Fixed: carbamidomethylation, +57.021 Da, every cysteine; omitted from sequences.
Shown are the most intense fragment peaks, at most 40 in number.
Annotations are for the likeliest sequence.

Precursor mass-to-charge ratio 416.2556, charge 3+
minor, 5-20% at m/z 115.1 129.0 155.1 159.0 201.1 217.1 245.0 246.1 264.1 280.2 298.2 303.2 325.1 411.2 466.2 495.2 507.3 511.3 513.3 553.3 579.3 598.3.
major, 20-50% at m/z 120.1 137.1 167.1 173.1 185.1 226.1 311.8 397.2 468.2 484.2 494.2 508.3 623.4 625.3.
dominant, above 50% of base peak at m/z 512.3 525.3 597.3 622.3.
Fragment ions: 185.1 (y1 +R(+10.01)), 298.2 (y2 +L), 397.2 (y3 +V), 525.3 (y4 +Q), 622.3 (y5 +P), 311.8 (y5^2), 264.1 (b2 +R(+10.01)P), 411.2 (b3 +F), 512.3 (b4 +T), 625.3 (b5 +I), 167.1 (y1-H2O), 280.2 (y2-H2O), 507.3 (y4-H2O), 508.3 (y4-NH3), 494.2 (b4-H2O), 466.2 (b8-H2O^2), 120.1 (immonium F), 513.3 (b4 isotope), 623.4 (y5 isotope)
ID: R(+10.01)PFTIPQVLR(+10.01) (very strong, 99%)
Modified residues: a heavy SILAC label on R1 and a heavy SILAC label on R10 | Precursor mass error: -0.9 ppm | Share of listed intensity explained: 61% | Organism: Homo sapiens | Measured neutral mass: 1245.745 Da

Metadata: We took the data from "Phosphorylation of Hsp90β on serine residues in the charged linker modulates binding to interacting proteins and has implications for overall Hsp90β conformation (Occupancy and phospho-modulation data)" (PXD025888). The sample was obtained from Homo sapiens. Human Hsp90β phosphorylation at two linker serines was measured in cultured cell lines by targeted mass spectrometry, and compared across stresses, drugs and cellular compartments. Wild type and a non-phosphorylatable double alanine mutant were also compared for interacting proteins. Recorded on Orbitrap Fusion. Fragment masses are of low resolution, good to about 0.5 m/z.